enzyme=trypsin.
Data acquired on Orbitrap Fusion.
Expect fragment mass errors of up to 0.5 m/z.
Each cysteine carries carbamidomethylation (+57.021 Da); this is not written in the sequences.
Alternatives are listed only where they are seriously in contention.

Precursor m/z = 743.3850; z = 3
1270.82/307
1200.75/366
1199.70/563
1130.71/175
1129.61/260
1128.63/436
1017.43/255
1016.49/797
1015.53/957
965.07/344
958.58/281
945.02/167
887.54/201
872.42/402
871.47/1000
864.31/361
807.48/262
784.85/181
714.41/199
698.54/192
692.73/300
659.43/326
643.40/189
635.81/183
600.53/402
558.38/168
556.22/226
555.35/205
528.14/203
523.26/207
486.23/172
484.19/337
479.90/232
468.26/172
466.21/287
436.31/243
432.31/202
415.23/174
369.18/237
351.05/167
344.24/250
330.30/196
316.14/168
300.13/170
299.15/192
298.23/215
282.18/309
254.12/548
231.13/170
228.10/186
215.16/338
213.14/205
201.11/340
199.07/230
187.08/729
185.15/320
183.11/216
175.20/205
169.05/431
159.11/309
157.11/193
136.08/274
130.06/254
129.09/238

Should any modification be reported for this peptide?
No, nothing to report.

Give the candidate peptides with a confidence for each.
EGISDLTELAALGSPDQVREK
Confidence in the match: confident

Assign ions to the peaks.
871.47 y7, 1015.53 y9, 187.08 b2, 1199.70 y11, 1128.63 y10, 872.42 y7 isotope, 600.53 y11++, 1200.75 y11 isotope, 864.31 y16++, 965.07 y18++, 659.43 y5, 282.18 b3-H2O, 159.11 a2, 1270.82 y12, 692.73 y13++, 958.58 y8, 807.48 y15++, 1129.61 y10 isotope, 436.31 y7++, 129.09 y1-H2O, 369.18 b4-H2O, 479.90 y8++ or b9++, 432.31 y3, 330.30 y5++, 635.81 y12++ or b13++, 415.23 y3-NH3